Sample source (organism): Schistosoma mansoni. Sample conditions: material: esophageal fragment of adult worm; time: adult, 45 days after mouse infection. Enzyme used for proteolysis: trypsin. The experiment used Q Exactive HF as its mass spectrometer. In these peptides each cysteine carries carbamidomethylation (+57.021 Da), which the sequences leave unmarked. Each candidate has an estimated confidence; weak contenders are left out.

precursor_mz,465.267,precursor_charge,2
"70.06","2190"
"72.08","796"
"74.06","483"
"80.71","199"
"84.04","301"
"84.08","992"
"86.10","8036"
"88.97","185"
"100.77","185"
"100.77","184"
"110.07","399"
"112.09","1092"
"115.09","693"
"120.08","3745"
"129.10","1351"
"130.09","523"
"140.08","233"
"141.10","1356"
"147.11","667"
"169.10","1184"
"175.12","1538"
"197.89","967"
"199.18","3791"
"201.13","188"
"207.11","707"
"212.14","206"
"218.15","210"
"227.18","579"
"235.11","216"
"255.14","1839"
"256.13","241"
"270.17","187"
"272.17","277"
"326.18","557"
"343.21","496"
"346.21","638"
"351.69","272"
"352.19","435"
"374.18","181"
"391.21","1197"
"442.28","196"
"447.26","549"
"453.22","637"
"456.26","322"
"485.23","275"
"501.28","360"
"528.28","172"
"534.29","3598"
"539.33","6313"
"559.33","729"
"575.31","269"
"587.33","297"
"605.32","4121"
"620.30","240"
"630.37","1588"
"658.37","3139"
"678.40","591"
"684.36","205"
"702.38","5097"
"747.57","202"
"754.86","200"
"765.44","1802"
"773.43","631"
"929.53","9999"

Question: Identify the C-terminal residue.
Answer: Arginine (R)

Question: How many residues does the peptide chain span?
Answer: It contains 8 residues.

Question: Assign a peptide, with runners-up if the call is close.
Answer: FSRPVAPR - 0.99

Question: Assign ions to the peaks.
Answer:
m/z 70.06: imm P
m/z 72.08: imm V
m/z 112.09: imm R-NH3
m/z 120.08: imm F
m/z 175.12: y1+
m/z 207.11: a2+
m/z 235.11: b2+
m/z 255.14: y2-NH3+
m/z 270.17: y5++
m/z 272.17: y2+
m/z 326.18: y3-NH3+
m/z 343.21: y3+
m/z 374.18: b3-NH3+
m/z 391.21: b3+
m/z 442.28: y4+
m/z 456.26: precursor-H2O++
m/z 539.33: y5+
m/z 559.33: a5+
m/z 587.33: b5+
m/z 630.37: a6+
m/z 658.37: b6+
m/z 678.40: y6-NH3+
m/z 765.44: y7-NH3+
m/z 929.53: precursor+

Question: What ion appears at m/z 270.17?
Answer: Peak m/z 270.17 -> y5++: the last 5 residues (PVAPR), charge 2+.

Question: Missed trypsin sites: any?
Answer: Zero.

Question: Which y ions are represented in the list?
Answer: y1, y2, y3, y4 and y5.